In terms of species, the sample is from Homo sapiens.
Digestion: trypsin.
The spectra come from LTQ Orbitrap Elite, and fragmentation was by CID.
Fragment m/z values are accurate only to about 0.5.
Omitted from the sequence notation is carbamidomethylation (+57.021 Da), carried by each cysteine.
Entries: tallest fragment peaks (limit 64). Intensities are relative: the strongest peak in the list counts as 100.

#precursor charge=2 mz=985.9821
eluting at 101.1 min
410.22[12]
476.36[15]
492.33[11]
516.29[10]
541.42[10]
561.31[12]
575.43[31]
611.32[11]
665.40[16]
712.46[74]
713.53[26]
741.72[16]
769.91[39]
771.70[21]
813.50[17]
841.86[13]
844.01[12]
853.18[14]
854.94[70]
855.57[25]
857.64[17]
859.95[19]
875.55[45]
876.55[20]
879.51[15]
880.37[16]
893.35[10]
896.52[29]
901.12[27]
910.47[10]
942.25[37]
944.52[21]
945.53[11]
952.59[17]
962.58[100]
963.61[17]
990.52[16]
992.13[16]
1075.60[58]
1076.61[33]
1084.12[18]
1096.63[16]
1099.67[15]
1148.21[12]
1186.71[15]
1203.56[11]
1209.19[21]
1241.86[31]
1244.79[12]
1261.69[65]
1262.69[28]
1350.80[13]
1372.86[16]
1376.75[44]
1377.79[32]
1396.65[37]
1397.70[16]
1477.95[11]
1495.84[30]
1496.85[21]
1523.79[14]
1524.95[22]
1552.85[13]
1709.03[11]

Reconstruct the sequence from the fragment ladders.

Charge 2+ and m/z 985.9821 put the neutral mass of the precursor at 1969.950 Da.

Start at 19.018 (water plus a proton) and follow the y series from the C-terminus:
y? 476.36: +457.34 = an unassigned stretch
y? 575.43: +99.07 = V
y? 712.46: +137.03 = H
y? 875.55: +163.09 = Y
y? 962.58: +87.03 = S
y? 1075.60: +113.02 = L/I
y? 1261.69: +186.09 = W
y? 1376.75: +115.06 = D
y? 1523.79: +147.04 = F
Final y -> MH+: 447.17 = an unassigned stretch

b-ion series, N-terminus onward, starting at 1.007 (a proton):
b? 896.52: +895.51 = an unassigned stretch
b? 1096.63: +200.11 = a gap that may be A + E, or L/I + S, or T + V (this step gives no order)
b? 1396.65: +300.02 = a gap that may be H + Y, or N + W (this step gives no order)
b? 1495.84: +99.19 = V
b? 1552.85: +57.01 = G
b? 1709.03: +156.18 = R
Last b ion to MH+ minus water: 243.92 = a gap that may be D + E, or F + P, or L/I + M, or M(+15.99) + P (this step gives no order)

Sequence with mass gaps: [gap 447.17]FDWLSYHVGR[gap 243.92]. L = Leu or Ile.

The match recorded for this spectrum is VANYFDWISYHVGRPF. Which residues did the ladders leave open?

VANY weighs 447.212, for the gap of 447.17.
PF weighs 244.121, for the gap of 243.92.
Calculated mass 1969.948 Da; observed 1969.950 Da.

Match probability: 99%
Peak assignments: 476.36 [y4]; 575.43 [y5]; 712.46 [y6]; 713.53 [y6 13C]; 844.01 [y13++]; 854.94 [b14++]; 875.55 [y7]; 876.55 [y7 13C]; 879.51 [b7-NH3]; 896.52 [b7]; 901.12 [y14++]; 944.52 [y8-H2O]; 962.58 [y8]; 963.61 [y8 13C]; 1075.60 [y9]; 1076.61 [y9 13C]; 1096.63 [b9]; 1261.69 [y10]; 1262.69 [y10 13C]; 1376.75 [y11]; 1377.79 [y11 13C]; 1396.65 [b11]; 1397.70 [b11 13C]; 1495.84 [b12]; 1496.85 [b12 13C]; 1523.79 [y12]; 1552.85 [b13]; 1709.03 [b14]